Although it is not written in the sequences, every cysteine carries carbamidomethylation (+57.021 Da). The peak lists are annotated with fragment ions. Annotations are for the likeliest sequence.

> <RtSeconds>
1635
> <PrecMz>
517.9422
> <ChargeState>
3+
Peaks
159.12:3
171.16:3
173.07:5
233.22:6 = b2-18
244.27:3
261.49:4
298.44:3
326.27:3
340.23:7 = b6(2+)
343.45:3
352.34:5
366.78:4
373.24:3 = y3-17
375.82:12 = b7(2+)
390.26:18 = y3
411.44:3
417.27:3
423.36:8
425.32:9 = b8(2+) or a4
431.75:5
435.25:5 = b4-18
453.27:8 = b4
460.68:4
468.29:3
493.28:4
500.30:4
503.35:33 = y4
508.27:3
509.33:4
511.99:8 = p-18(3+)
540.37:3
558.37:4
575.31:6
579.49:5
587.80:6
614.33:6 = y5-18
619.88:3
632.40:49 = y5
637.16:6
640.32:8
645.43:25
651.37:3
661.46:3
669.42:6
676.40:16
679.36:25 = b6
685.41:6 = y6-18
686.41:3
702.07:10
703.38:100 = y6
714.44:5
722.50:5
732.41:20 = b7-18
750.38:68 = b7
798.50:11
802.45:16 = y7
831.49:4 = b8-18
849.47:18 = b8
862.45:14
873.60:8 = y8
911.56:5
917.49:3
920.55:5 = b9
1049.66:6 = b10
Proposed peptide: LHTTPEAVAELNTR [99%]
Modifications: none | Formula: C66H110N20O23 | Explained intensity: 66% | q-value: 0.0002 | Precursor neutral mass: 1550.805 Da | Stretches of unproven order: L1-T4, P5-E6, N12-R14

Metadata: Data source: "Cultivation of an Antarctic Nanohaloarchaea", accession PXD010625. Sample conditions: run type: fraction series; organism: Candidatus Nanohaloarchaeum antarcticus with Halorubrum lacusprofundi (enrichment co-culture); material: cells (whole cell protein extract); extract: SDS-PAGE gel slice, in-gel trypsin digest; fraction: gel slice 95-175 kDa. Peptides were produced with trypsin as the protease. Spectra were acquired on Orbitrap Fusion Lumos. Low-resolution MS/MS; allow 0.5 m/z on fragment masses.